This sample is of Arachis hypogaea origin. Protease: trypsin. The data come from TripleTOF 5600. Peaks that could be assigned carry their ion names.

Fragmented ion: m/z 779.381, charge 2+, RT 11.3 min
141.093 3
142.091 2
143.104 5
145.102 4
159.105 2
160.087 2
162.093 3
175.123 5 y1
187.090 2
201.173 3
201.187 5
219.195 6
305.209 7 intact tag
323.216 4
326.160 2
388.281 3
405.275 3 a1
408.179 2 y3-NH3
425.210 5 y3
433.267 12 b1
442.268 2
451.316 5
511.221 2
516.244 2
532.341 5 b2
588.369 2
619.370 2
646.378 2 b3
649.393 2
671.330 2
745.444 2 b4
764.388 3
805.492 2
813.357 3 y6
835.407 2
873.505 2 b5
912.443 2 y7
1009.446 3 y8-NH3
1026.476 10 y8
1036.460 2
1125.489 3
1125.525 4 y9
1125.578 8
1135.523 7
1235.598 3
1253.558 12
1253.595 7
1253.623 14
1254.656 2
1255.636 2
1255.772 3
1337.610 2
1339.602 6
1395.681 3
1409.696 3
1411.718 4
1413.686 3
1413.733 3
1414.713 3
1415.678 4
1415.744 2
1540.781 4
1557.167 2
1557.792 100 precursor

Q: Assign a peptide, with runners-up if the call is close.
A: [iTRAQ8plex]-QVNVQMEYSR, probability 99%

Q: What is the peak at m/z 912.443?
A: m/z 912.443: y7, the last 7 residues (VQMEYSR), charge 1+.

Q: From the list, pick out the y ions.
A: y1, y3, y6, y7, y8 and y9.

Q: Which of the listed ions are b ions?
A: b1, b2, b3, b4 and b5.

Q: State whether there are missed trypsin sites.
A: There are none.